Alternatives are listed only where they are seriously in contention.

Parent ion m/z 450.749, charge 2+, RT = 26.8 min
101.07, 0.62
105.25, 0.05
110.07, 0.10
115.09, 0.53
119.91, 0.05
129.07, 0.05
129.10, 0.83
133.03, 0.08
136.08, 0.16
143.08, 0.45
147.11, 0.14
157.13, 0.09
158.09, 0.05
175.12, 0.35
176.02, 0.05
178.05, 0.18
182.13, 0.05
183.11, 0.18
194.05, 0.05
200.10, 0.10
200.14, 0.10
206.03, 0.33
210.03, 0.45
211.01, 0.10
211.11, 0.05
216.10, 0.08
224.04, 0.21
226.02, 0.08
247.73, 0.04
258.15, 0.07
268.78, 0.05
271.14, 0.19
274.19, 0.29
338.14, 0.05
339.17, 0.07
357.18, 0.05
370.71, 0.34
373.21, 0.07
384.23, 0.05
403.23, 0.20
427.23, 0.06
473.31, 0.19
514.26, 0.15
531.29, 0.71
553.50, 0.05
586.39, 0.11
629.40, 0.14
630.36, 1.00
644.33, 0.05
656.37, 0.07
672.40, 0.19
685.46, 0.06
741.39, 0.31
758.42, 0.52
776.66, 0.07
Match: AAQVQEVR
Estimated probability: 0.99
Molecular formula: C37H65N13O13
Observed mass: 899.483 Da
Peptide ends: one end was not made by the enzyme
Order not shown by the fragments: none
Identified fragments:
  101.07 immonium Q
  115.09 a2
  143.08 b2
  158.09 y1-NH3
  175.12 y1
  200.10 int(AQ)
  271.14 b3
  274.19 y2
  339.17 int(VQE-H2O)
  357.18 int(VQE)
  370.71 y6-H2O^2
  403.23 y3
  514.26 y4-NH3
  531.29 y4
  630.36 y5
  741.39 y6-NH3
  758.42 y6

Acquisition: Peptides were produced with trypsin as the protease. Recorded with HCD fragmentation (instrument: Q Exactive).